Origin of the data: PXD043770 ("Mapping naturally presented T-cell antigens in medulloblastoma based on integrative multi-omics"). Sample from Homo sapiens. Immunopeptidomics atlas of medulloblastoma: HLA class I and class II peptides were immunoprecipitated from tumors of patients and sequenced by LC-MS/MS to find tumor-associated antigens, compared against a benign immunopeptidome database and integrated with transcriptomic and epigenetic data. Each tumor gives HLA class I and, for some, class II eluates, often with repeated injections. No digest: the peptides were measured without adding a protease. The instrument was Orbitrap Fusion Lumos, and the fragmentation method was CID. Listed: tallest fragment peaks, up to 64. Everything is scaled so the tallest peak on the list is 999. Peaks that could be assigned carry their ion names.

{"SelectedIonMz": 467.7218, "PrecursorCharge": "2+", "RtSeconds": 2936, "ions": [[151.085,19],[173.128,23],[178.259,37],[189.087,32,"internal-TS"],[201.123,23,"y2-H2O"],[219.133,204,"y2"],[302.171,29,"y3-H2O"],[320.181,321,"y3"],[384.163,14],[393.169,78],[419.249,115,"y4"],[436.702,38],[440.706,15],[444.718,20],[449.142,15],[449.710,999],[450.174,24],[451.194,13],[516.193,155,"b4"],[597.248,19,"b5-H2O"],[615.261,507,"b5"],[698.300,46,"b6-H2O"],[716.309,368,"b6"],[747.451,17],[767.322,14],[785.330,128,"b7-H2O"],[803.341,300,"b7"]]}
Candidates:
* QEEEVTSL (60%)
* SPDSEVTSL (25%)
Different peptides fit this precursor.
Neutral mass: 933.429 Da